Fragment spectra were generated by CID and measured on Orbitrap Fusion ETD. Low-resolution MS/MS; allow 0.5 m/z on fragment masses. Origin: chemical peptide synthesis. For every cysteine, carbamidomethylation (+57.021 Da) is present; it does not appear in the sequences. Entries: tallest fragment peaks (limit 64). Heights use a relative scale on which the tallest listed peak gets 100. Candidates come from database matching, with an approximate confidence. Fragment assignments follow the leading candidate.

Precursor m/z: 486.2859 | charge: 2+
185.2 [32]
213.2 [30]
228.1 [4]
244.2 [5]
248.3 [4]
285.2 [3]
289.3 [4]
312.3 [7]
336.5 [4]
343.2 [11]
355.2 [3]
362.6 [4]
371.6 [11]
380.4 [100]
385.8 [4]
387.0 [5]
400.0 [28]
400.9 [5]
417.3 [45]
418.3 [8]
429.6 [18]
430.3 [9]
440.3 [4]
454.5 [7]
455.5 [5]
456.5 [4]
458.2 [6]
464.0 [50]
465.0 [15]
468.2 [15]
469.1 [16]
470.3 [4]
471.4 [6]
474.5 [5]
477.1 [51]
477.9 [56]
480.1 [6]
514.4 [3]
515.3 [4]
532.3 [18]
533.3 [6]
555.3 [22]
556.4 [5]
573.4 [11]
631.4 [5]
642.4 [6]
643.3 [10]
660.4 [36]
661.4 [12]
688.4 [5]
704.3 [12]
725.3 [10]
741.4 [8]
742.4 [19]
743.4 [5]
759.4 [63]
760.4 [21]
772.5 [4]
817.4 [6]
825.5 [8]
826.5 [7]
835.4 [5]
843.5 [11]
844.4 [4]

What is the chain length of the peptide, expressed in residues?
Number of residues: 8.

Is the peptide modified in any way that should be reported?
No modifications to list.

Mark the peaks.
  417.3 y3+ +RNK
  532.3 y4+ +D
  660.4 y5+ +Q
  759.4 y6+ +V
  380.4 y6++
  213.2 b2+ +LV
  312.3 b3+ +V
  440.3 b4+ +Q
  555.3 b5+ +D
  825.5 b7+ +RN
  244.2 y2-NH3+
  514.4 y4-H2O+
  515.3 y4-NH3+
  642.4 y5-H2O+
  643.3 y5-NH3+
  741.4 y6-H2O+
  742.4 y6-NH3+
  185.2 a2+
  477.1 parent-H2O++
  418.3 y3+ isotope
  533.3 y4+ isotope
  556.4 b5+ isotope
  661.4 y5+ isotope
  743.4 y6-NH3+ isotope
  760.4 y6+ isotope

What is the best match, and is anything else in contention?
LVVQDRNK, 99%

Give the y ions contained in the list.
y3, y4, y5 and y6.

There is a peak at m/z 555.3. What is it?
The peak at m/z 555.3 is b5+: the first 5 residues (LVVQD), charge 1+.